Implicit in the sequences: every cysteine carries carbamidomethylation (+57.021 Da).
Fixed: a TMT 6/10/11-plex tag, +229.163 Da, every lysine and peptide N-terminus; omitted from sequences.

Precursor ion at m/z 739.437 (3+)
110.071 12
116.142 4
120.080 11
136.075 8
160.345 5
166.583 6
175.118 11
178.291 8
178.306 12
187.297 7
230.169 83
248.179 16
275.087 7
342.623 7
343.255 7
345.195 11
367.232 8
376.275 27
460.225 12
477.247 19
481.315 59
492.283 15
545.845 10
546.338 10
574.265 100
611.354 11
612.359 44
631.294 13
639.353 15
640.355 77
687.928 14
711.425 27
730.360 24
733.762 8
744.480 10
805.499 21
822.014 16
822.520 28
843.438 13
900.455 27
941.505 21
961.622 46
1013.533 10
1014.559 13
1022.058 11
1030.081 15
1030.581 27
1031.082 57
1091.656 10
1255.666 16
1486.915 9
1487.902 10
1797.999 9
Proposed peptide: DN[+0.9840]NGVIGLLEPMKK [60%]; DNN[+0.9840]GVIGLLEPMKK [35%]
Observed mass: 2215.289 Da
Matched peaks (first sequence):
- whole tag, 230.169
- b1+, 345.195
- y1+, 376.275
- b2+, 460.225
- y4++, 481.315
- y5++, 545.845
- b3+, 574.265
- b4+, 631.294
- b5+, 730.360
- parent-NH3+++, 733.762
- y11++, 822.014
- y11++ iso1, 822.520
- b6+, 843.438
- b7+, 900.455
- y4+, 961.622
- b8+, 1013.533
- b10+, 1255.666
- y9+, 1486.915

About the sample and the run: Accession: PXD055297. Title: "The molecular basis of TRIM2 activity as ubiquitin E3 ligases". The study's record names Homo sapiens and Mus musculus. Sample details: method: TMT isobaric labelling, high pH reversed-phase fractionation, nanoLC-MS/MS DDA; fraction: fraction 3. enzyme=trypsin. Fragmentation mode: HCD.